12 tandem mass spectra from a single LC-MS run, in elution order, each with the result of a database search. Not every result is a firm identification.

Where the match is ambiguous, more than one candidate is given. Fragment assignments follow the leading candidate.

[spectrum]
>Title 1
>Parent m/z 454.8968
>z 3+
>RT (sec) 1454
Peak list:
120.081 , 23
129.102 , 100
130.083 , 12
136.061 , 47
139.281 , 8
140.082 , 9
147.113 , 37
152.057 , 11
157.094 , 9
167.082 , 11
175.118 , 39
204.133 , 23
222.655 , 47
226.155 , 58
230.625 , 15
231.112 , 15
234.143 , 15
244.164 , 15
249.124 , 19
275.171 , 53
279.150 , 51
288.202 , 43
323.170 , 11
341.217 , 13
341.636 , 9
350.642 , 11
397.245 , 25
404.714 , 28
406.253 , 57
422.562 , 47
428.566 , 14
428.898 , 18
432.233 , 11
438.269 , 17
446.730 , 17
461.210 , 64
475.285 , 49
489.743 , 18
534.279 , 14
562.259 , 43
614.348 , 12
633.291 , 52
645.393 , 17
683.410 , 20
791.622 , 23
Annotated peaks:
147.113,y_1
204.133,y_2
275.171,y_3
475.285,y_5
645.393,y_7
226.155,b_2
129.102,y_1-H2O
432.233,b_4-H3PO4
350.642,b_6-H2O++
Proposed sequence: KPS[Phospho]HTSAVSIAGK
Assignment confidence: 0.45
Also possible: KPSHTS[Phospho]AVSIAGK, 0.35; KPSHT[Phospho]SAVSIAGK, 0.20
Observed mass: 1361.669 Da

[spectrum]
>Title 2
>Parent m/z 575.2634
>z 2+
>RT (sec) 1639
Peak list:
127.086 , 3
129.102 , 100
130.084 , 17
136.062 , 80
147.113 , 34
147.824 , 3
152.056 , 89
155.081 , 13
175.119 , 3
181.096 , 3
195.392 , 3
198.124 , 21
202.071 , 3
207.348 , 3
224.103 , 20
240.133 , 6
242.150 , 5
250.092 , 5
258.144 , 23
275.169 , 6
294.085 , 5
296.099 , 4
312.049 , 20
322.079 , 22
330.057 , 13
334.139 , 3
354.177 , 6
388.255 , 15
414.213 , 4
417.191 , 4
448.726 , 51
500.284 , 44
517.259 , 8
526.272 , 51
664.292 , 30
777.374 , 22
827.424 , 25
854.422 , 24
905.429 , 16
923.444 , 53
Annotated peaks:
147.113,y_1
275.169,y_2
388.255,y_3
854.422,y_7
296.099,b_2
129.102,y_1-H2O
130.084,y_1-NH3
258.144,y_2-NH3
923.444,y_8-H3PO4
198.124,b_2-H3PO4
664.292,b_6-H3PO4
777.374,b_7-H3PO4
905.429,b_8-H3PO4
526.272,p-H3PO4++
Proposed sequence: KS[Phospho]YTSDLQK
Assignment confidence: 0.99
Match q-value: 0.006
Observed mass: 1148.512 Da

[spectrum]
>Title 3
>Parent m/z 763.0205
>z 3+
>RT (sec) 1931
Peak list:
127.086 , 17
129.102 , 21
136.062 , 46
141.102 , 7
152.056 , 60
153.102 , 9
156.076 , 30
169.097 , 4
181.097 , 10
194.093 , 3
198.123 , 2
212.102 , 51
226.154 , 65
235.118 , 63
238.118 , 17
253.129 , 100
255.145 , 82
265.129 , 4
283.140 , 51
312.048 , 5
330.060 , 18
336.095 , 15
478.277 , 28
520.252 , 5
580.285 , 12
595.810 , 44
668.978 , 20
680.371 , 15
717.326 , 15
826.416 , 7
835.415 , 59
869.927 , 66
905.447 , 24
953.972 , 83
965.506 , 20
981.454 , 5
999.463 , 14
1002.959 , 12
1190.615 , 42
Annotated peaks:
156.076,y_1
253.129,y_2
478.277,y_4
680.371,y_6
965.506,y_9
1190.615,y_11
595.810,y_11++
835.415,y_16++
1002.959,y_19++
212.102,b_3
283.140,b_4
235.118,y_2-H2O
826.416,y_16-H2O++
869.927,y_17-H3PO4++
905.447,y_18-H3PO4++
953.972,y_19-H3PO4++
194.093,b_3-H2O
265.129,b_4-H2O
520.252,b_7-H3PO4
999.463,b_12-H3PO4
127.086,a_2
255.145,a_4
141.102,internal AP-CO
169.097,internal AP
226.154,internal PK
336.095,internal PAS[Phospho]
Proposed sequence: GPGAPAS[Phospho]PSASHPQGLDTTPKPH
Assignment confidence: 0.95
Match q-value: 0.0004
Observed mass: 2286.040 Da

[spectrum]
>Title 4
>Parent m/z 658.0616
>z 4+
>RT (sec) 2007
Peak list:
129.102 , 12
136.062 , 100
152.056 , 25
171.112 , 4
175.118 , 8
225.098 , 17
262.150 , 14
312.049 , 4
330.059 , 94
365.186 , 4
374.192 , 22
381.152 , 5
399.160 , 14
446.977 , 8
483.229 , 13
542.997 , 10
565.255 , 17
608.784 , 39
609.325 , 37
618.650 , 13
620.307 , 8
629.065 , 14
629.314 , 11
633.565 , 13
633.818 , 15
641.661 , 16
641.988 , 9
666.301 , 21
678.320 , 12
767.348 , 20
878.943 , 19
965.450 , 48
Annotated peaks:
175.118,y_1
565.255,y_5
666.301,y_6
767.348,y_7
965.450,y_9
483.229,y_9++
365.186,y_10+++
878.943,y_17++
618.650,y_18+++
225.098,b_2
399.160,b_4
381.152,b_4-H2O
678.320,b_7-H3PO4
633.565,p-H3PO4++++
633.818,p-H3PO4++++ iso1
Proposed sequence: HSSSPLS[Phospho]PGGPTHLTKPTTTSSSER
Assignment confidence: 0.75
Also possible: HSSS[Phospho]PLSPGGPTHLTKPTTTSSSER, 0.10; something unlisted, 0.15
Observed mass: 2628.217 Da

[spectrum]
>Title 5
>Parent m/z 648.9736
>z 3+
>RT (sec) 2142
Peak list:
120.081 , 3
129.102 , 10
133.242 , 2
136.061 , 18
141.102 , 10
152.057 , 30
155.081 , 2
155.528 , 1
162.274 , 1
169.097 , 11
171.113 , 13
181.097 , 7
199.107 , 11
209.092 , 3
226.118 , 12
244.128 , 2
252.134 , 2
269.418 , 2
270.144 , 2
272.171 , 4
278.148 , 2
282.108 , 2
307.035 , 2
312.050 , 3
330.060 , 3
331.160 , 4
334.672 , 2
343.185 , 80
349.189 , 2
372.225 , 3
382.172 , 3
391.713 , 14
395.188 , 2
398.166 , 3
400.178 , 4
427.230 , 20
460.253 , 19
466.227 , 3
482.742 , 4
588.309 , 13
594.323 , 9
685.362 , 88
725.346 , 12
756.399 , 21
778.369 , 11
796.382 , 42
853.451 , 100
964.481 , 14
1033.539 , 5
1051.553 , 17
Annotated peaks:
272.171,y_2
460.253,y_4
588.309,y_5
685.362,y_6
343.185,y_6++
756.399,y_7
853.451,y_8
427.230,y_8++
1051.553,y_10
331.160,b_3
334.672,y_6-NH3++
1033.539,y_10-H2O
400.178,b_4-H3PO4
725.346,b_7-H3PO4
796.382,b_8-H3PO4
141.102,internal AP-CO
169.097,internal AP
171.113,internal PT-CO
181.097,internal PT-H2O
199.107,internal PT
226.118,internal PQ
244.128,internal DK
252.134,internal APT-H2O
270.144,internal APT
Proposed sequence: SDKS[Phospho]PDLAPTPAPQSTPR
Assignment confidence: 0.95
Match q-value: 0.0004
Observed mass: 1943.899 Da

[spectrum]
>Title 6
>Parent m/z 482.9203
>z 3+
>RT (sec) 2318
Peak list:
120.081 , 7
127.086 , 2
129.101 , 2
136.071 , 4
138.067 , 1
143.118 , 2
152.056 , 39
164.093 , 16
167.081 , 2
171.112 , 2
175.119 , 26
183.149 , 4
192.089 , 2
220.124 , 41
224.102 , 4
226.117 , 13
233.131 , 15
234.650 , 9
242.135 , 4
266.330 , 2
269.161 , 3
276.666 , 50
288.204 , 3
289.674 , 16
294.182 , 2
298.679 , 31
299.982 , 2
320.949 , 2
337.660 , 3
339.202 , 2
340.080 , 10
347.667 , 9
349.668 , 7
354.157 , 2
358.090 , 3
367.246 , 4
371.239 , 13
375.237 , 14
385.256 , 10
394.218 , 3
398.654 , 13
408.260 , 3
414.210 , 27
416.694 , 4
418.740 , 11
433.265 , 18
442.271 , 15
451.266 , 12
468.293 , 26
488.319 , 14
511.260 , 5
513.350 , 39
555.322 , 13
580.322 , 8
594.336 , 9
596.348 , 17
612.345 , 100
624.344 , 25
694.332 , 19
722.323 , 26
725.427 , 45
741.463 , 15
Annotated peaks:
175.119,y_1
371.239,y_3
468.293,y_4
234.650,y_4++
555.322,y_5
612.345,y_6
725.427,y_7
722.323,b_6
451.266,y_4-NH3
269.161,y_5-H2O++
594.336,y_6-H2O
164.093,b_3-H2O++
414.210,b_4-H3PO4
511.260,b_5-H3PO4
624.344,b_6-H3PO4
694.332,a_6
143.118,internal IG-CO
171.112,internal IG
294.182,internal PPV
Proposed sequence: RSTS[Phospho]PIIGSPPVR
Assignment confidence: 0.65
Also possible: RS[Phospho]TSPIIGSPPVR, 0.20; RST[Phospho]SPIIGSPPVR, 0.15
Observed mass: 1445.739 Da

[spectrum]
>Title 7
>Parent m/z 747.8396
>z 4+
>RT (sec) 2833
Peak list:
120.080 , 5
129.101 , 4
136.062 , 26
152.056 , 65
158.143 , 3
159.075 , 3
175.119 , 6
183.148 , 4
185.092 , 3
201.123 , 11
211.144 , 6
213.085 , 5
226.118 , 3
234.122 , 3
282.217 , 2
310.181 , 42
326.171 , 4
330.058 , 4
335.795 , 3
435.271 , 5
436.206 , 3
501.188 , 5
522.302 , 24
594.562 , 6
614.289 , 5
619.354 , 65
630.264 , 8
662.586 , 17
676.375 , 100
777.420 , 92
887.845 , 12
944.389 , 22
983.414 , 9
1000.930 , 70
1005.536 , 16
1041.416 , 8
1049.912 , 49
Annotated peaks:
175.119,y_1
435.271,y_3
522.302,y_4
619.354,y_5
310.181,y_5++
676.375,y_6
777.420,y_7
1005.536,y_9
211.144,b_2
326.171,b_3
1049.912,b_18++
1000.930,b_18-H3PO4++
1041.416,b_18-NH3++
183.148,a_2
159.075,internal SA
185.092,internal PS
213.085,internal PD
120.080,F immonium
Proposed sequence: LPDSSNKIEEDRC[Carbamidomethyl]S[Phospho]NSADITGPSFIR
Assignment confidence: 0.25
Also possible: LPDS[Phospho]SNKIEEDRC[Carbamidomethyl]SNSADITGPSFIR, 0.20; LPDSSNKIEEDRC[Carbamidomethyl]SNS[Phospho]ADITGPSFIR, 0.20; LPDSS[Phospho]NKIEEDRC[Carbamidomethyl]SNSADITGPSFIR, 0.20
Observed mass: 2987.329 Da

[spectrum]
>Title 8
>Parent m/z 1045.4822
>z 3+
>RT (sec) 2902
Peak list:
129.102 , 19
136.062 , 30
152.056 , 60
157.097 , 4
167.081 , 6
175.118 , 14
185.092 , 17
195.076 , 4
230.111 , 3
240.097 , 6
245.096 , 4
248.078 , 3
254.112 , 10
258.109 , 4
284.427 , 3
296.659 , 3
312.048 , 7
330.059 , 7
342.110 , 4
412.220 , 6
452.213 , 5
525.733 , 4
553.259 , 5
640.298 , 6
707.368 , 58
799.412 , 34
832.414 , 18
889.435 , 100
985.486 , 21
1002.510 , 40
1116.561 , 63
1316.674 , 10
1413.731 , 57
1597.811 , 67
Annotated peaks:
175.118,y_1
832.414,y_7
889.435,y_8
1002.510,y_9
1116.561,y_10
1316.674,y_12
1413.731,y_13
707.368,y_13++
1597.811,y_15
799.412,y_15++
985.486,y_19++
258.109,b_2
240.097,b_2-H2O
185.092,b_3-NH3++
553.259,b_5-NH3
640.298,b_6-NH3
230.111,a_2
245.096,internal PM[Oxidation]
412.220,internal PSLN
Proposed sequence: QEKPSSPS[Phospho]PM[Oxidation]PSSTPSPSLNLGNTEEAIR
Assignment confidence: 0.65
Also possible: QEKPSS[Phospho]PSPM[Oxidation]PSSTPSPSLNLGNTEEAIR, 0.20; something unlisted, 0.15
Observed mass: 3133.425 Da

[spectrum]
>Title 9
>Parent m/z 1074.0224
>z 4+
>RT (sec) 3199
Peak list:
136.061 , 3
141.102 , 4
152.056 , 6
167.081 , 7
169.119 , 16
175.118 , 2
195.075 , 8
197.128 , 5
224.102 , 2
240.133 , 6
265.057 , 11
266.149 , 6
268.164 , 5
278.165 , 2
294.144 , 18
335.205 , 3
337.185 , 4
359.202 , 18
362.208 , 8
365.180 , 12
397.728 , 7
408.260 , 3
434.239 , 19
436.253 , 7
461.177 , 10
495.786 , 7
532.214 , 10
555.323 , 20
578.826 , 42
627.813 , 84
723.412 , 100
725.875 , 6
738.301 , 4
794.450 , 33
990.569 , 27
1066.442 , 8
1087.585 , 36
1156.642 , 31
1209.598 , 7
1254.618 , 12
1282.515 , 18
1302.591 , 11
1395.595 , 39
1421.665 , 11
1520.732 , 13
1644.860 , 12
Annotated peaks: none made
Proposed sequence: unidentified
Observed mass: 4292.060 Da

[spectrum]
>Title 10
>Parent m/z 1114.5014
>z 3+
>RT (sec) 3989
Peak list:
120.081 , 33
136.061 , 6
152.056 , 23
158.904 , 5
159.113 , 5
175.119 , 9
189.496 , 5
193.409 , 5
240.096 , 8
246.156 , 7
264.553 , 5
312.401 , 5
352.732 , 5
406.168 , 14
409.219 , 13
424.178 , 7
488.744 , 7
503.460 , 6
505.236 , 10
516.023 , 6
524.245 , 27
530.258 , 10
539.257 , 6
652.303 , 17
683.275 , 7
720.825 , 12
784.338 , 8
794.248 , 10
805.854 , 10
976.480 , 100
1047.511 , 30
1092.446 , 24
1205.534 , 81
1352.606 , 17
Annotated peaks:
175.119,y_1
246.156,y_2
409.219,y_3
524.245,y_4
652.303,y_5
976.480,y_8
488.744,y_8++
1047.511,y_9
424.178,b_4
1092.446,b_11
1205.534,b_12
1352.606,b_13
406.168,b_4-H2O
505.236,b_5-H2O
805.854,b_16-NH3++
120.081,F immonium
Proposed sequence: [Gln->pyro-Glu]-QNPTVGSHC[Carbamidomethyl]AGLFSTSVLGGSS[Phospho]SAPNLQDYAR
Assignment confidence: 0.20
Also possible: [Gln->pyro-Glu]-QNPTVGSHC[Carbamidomethyl]AGLFSTSVLGGS[Phospho]SSAPNLQDYAR, 0.20; [Gln->pyro-Glu]-QNPTVGSHC[Carbamidomethyl]AGLFSTSVLGGSSS[Phospho]APNLQDYAR, 0.20; [Gln->pyro-Glu]-QNPTVGSHC[Carbamidomethyl]AGLFSTS[Phospho]VLGGSSSAPNLQDYAR, 0.10; something unlisted, 0.30
Observed mass: 3340.482 Da

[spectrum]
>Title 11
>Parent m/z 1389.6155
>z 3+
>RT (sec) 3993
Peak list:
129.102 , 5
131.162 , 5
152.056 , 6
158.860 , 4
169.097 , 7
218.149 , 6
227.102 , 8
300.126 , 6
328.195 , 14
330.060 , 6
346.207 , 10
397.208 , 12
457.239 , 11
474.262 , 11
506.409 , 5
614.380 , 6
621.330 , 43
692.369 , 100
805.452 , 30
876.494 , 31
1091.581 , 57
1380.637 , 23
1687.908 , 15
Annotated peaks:
218.149,y_2
346.207,y_3
474.262,y_4
621.330,y_5
692.369,y_6
805.452,y_7
876.494,y_8
1091.581,y_10
1687.908,y_16
1380.637,b_12
129.102,y_1-H2O
328.195,y_3-H2O
457.239,y_4-NH3
169.097,internal AP
227.102,internal PE
397.208,internal DPAL
Proposed sequence: KAPEPEEEIEEVEES[Phospho]EDEGEDPALDSLSQAIAFQQAK
Assignment confidence: 0.80
Also possible: KAPEPEEEIEEVEESEDEGEDPALDS[Phospho]LSQAIAFQQAK, 0.10
Observed mass: 4165.825 Da

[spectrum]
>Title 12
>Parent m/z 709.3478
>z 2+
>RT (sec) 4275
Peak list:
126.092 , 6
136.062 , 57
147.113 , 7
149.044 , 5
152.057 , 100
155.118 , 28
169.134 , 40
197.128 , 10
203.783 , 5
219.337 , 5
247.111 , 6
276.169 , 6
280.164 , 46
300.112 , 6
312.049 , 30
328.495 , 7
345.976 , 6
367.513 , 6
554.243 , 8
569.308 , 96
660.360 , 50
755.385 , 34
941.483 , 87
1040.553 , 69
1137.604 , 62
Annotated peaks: none made
Proposed sequence: unassigned
Observed mass: 1416.681 Da

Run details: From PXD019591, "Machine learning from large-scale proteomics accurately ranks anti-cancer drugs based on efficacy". Origin (species): Homo sapiens. Proteomic and phosphoproteomic profiling of a panel of AML, esophageal and hepatocellular carcinoma cell lines, each grown in three independent cultures, to train a machine learning model that ranks anti-cancer drugs by efficacy. Runs are basal profiles without drug treatment. The sample: material: cancer cell line. The peptides result from digestion with trypsin. These spectra were measured on Q Exactive Plus.